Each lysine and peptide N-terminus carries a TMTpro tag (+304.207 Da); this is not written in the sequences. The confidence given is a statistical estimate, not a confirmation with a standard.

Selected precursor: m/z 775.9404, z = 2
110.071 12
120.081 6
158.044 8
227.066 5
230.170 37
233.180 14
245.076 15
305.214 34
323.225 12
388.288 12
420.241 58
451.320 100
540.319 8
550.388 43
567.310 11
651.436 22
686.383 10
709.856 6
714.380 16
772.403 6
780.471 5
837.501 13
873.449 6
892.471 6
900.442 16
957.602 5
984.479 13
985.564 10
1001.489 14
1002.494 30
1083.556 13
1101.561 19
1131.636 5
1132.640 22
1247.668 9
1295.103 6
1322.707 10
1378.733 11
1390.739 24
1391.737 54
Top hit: DFFGETVK
Confidence in the match: 99%
Precursor mass error: +1.6 ppm; Protein match: Glutathione S-transferase kappa 1 (Gstk1, Q9DCM2); Organism: Mus musculus; Order taken from the database: none
Marked peaks: 120.081 imm F, 305.214 cleaved tag, 420.241 b1, 451.320 y1, 550.388 y2, 567.310 b2, 651.436 y3, 686.383 a3, 714.380 b3, 780.471 y4, 837.501 y5, 900.442 b5, 1001.489 b6, 1131.636 y7

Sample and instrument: Sample origin: Mus musculus. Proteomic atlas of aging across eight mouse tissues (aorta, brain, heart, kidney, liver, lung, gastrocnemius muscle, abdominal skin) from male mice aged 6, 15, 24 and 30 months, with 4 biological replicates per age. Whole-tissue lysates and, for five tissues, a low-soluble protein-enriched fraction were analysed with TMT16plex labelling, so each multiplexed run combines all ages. The sample: strain: C57BL/6J; genotype: wild type; mixed in run: ages 6, 15, 24 and 30 months. Proteolytic enzyme: trypsin. Instrument: Orbitrap Fusion Lumos.